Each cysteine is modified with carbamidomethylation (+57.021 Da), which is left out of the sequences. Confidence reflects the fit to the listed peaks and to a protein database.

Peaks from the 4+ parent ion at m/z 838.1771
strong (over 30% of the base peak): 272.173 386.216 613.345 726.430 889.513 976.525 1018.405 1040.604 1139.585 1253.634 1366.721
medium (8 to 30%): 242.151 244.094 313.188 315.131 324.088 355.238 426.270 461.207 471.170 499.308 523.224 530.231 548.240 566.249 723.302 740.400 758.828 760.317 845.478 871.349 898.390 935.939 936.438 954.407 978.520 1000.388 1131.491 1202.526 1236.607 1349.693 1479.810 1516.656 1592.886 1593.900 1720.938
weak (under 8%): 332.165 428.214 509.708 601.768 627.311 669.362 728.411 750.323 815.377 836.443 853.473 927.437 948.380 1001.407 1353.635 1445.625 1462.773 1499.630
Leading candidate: IAM[+15.9949]ESPDEEIANEAIQLIINYSYINLNPR
Match probability: 99%
Chemical formula: C147H233N37O50S
Calculated mass: 3348.6548 Da
Precursor error: +7.3 ppm
Matched intensity: 73%
Bond coverage: 20 of 28
From protein: Ubiquitin carboxyl-terminal hydrolase 24 (USP24, Q9UPU5)
Species: Homo sapiens
Order not fixed by the main ion series: I1-M3, P6-D7, N12-E13, S22-Y23, N25-L26, P28-R29
Assignments: 242.15 = int IQ, 244.09 = int NE, 272.17 = y2, 313.19 = int AIQ, 315.13 = int ANE, 332.17 = b3, 355.24 = int IQL, 386.22 = y3, 426.27 = int AIQL, 428.21 = int EIAN, 461.21 = b4, 530.23 = b5-H2O, 548.24 = b5, 613.35 = y5, 627.31 = y10++, 726.43 = y6, 740.40 = y12++, 760.32 = b7, 871.35 = b8-H2O, 954.41 = b9-CH4SO, 976.53 = y8, 1000.39 = b9-H2O, 1018.41 = b9, 1131.49 = b10, 1139.59 = y9, 1202.53 = b11, 1236.61 = y10-NH3, 1253.63 = y10, 1349.69 = y11-NH3, 1366.72 = y11, 1445.63 = b13, 1462.77 = y12-NH3, 1479.81 = y12, 1499.63 = b14-NH3, 1516.66 = b14, 1592.89 = y13, 1593.90 = y13 M+1, 1720.94 = y14

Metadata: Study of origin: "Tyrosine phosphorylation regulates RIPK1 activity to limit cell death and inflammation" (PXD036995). The sample analysed here came from Homo sapiens. Sample details: strain: HEK293T; material: cells; genotype: overexpression of Flag-tagged human RIPK1; treatment: anti-Flag pull-down of Flag-RIPK1; extract: anti-Flag immunoprecipitate, in-gel tryptic digest. The digesting enzyme was trypsin. Setup: Orbitrap Fusion, HCD.